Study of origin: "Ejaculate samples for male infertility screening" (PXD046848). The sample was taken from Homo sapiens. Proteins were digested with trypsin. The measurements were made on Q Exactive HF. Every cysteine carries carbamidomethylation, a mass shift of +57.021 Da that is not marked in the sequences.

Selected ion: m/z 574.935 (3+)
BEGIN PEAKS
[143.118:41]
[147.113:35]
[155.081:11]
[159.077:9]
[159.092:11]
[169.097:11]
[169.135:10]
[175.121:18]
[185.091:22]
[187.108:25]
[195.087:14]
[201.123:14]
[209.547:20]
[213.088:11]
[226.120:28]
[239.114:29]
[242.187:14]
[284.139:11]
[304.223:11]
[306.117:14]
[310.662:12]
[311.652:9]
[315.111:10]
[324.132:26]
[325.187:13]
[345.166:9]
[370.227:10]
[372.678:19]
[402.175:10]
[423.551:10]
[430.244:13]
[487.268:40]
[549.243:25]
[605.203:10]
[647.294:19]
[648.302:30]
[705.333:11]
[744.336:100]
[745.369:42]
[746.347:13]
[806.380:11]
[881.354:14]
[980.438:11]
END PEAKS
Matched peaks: 744.336: y6, 487.268: y4, 147.113: y1, 648.302: b6, 226.120: int PQ, 324.132: b3, 549.243: b5, 647.294: y5, 372.678: y6 2+, 201.123: int VT, 306.117: b3-H2O, 325.187: int PQV, 430.244: y3, 159.092: Imm-W, 155.081: int GP, 284.139: int PW, 315.111: int PCG, 159.077: a2
Best hit: GEHPQVTTEPCGPWK [almost certain, 99%]
Mods: only the fixed ones; Theoretical neutral mass: 1721.7832 Da; Matched intensity: 52%; Cleavages seen: 8 of 14; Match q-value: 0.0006; Protein: Transmembrane protein 89 (TMEM89, A2RUT3); Residues: 97-111; Organism: Homo sapiens; Order not fixed by the main ion series: G1-H3, P4-Q5, T7-E9, P13-W14